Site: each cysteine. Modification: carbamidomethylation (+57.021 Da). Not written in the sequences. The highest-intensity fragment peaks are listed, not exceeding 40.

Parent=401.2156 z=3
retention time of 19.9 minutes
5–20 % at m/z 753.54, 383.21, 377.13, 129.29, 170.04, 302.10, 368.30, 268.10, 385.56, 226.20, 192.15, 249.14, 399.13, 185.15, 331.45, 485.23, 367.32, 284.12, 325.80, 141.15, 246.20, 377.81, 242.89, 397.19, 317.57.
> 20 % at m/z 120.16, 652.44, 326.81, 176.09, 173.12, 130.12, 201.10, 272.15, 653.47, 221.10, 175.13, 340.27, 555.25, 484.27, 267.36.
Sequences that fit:
1. FTTVTPATHAR (99%)
Modifications: none; Chemical formula: C53H84N16O16; Calculated monoisotopic mass: 1200.6251 Da; Neutral mass: 1200.625 Da
Fragment ions: 120.16: imm F, 175.13: y1, 192.15: y3^2+, 221.10: a2, 242.89: y4^2+, 246.20: y2, 249.14: b2, 326.81: y6^2+, 377.13: y7^2+, 383.21: y3, 484.27: y4, 555.25: y5, 652.44: y6, 653.47: y6 isotope, 753.54: y7

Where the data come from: Organism of origin: Methylorubrum extorquens PA1. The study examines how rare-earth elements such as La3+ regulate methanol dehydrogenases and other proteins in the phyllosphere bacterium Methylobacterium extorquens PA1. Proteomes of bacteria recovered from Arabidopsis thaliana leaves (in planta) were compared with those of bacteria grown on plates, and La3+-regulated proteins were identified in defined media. Conditions of this sample: strain: PA1; material: bacterial cells. The proteins had been digested by trypsin. How were the spectra acquired? On Orbitrap Fusion, using HCD. Low-resolution MS/MS; allow 0.5 m/z on fragment masses.